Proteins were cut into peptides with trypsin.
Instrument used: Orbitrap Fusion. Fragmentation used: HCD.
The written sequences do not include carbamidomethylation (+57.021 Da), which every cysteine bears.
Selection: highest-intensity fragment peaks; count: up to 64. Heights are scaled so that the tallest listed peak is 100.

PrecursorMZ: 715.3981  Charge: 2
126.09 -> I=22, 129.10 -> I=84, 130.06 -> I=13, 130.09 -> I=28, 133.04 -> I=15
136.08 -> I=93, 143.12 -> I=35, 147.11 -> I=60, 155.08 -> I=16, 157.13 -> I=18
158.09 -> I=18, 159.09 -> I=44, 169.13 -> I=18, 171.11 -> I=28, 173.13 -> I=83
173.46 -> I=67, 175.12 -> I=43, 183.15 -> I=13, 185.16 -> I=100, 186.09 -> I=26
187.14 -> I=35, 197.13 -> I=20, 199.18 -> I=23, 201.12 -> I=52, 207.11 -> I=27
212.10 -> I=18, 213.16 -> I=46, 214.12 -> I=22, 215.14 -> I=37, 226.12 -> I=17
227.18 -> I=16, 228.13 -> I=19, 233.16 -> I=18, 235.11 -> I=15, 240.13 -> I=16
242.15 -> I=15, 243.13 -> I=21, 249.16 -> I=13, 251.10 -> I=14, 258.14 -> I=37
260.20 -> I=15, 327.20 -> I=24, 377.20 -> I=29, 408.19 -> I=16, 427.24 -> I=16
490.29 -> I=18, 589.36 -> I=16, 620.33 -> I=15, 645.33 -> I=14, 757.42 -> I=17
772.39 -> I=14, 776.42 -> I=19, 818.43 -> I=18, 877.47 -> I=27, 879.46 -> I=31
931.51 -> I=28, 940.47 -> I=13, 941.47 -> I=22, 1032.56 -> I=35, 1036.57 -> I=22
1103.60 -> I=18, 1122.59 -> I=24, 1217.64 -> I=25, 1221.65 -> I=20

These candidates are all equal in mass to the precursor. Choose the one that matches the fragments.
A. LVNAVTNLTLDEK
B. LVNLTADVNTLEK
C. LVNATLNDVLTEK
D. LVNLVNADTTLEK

C, sequence LVNATLNDVLTEK.

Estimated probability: 99%
Labelled peaks: 129.10 (y1-H2O) | 130.09 (y1-NH3) | 147.11 (y1) | 185.16 (a2) | 213.16 (b2) | 258.14 (y2-H2O) | 327.20 (b3) | 377.20 (y3) | 490.29 (y4) | 589.36 (y5) | 818.43 (y7) | 931.51 (y8) | 1032.56 (y9) | 1036.57 (b10-NH3) | 1103.60 (y10) | 1217.64 (y11)